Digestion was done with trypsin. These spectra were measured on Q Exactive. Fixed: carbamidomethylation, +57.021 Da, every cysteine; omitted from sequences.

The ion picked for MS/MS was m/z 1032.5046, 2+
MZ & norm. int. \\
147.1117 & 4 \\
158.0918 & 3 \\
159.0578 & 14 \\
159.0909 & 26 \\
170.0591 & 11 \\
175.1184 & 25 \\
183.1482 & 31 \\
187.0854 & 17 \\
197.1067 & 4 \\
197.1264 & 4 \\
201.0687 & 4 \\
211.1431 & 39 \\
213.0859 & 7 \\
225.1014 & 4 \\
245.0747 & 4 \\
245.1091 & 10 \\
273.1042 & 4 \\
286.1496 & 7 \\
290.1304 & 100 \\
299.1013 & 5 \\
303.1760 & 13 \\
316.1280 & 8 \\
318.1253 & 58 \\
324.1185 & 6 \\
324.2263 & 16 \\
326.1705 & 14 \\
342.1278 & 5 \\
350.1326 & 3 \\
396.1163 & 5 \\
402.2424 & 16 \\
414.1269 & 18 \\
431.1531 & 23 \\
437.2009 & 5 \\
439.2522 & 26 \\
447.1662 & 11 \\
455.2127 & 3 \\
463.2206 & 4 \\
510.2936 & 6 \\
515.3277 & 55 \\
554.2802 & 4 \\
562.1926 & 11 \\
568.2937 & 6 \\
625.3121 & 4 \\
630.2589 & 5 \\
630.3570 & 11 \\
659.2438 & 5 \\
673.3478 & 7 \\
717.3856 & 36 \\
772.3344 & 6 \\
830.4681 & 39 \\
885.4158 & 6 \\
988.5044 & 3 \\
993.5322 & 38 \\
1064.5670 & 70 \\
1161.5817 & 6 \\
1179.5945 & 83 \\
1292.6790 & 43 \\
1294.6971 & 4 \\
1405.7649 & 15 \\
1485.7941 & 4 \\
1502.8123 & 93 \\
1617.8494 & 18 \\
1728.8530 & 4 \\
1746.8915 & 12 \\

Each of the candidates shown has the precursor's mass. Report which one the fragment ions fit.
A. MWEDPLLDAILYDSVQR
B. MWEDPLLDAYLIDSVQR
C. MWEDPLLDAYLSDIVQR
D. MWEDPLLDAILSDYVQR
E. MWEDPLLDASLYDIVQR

The answer is C. b and y ions matched: 17 for A, 19 for B, 21 for C, 17 for D and 19 for E.

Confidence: 0.99
Matched peaks: 158.09 (y1-NH3), 159.09 (imm. W), 175.12 (y1), 183.15 (int(PL-CO)), 211.14 (int(PL)), 213.09 (int(DP)), 245.07 (int(ED)), 286.15 (y2-NH3), 290.13 (a2), 303.18 (y2), 316.13 (int(WE)), 318.13 (b2), 324.12 (int(EDP-H2O)), 324.23 (int(PLL)), 326.17 (int(DPL)), 342.13 (int(EDP)), 350.13 (int(DAY)), 402.24 (y3), 431.15 (int(WED)), 439.25 (int(DPLL)), 447.17 (b3), 455.21 (int(EDPL)), 510.29 (int(PLLDA)), 515.33 (y4), 562.19 (b4), 630.36 (y5), 659.24 (b5), 673.35 (int(PLLDAY)), 717.39 (y6), 772.33 (b6), 830.47 (y7), 885.42 (b7), 993.53 (y8), 1064.57 (y9), 1161.58 (y10-H2O), 1179.59 (y10), 1292.68 (y11), 1405.76 (y12), 1485.79 (y13-NH3), 1502.81 (y13), 1617.85 (y14), 1746.89 (y15)